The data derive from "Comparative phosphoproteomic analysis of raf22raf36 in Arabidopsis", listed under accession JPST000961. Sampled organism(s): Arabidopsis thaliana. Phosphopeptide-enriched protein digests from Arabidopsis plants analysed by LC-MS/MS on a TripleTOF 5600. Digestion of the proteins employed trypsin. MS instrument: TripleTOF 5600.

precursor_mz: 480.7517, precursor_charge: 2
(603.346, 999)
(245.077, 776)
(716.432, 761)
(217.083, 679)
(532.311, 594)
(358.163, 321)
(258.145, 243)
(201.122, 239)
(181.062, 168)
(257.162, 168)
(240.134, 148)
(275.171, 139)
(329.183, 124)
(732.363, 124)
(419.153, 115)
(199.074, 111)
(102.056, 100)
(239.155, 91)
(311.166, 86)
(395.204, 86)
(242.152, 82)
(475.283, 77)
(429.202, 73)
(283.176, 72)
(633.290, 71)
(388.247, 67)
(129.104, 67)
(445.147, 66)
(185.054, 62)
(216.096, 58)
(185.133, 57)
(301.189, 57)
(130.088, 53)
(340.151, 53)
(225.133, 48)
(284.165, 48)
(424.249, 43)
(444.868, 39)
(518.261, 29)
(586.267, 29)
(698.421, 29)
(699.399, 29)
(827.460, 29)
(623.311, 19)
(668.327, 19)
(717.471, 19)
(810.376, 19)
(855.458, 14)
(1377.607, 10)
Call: DELAGSIQK, 0.99
Formula: C40H69N11O16; Calculated mass: 959.4924 Da; Share of listed intensity explained: 76%; Bond coverage: 5 of 8; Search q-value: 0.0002; Measured neutral mass: 959.489 Da
Fragment ions: 275.171: y2, 475.283: y4, 532.311: y5, 603.346: y6, 716.432: y7, 245.077: b2, 358.163: b3, 429.202: b4, 129.104: y1-H2O, 130.088: y1-NH3, 257.162: y2-H2O, 258.145: y2-NH3, 698.421: y7-H2O, 699.399: y7-NH3, 827.460: y8-H2O, 340.151: b3-H2O, 668.327: b7-H2O, 217.083: a2, 201.122: internal-SI, 242.152: internal-IQ, 329.183: internal-SIQ, 102.056: immonium E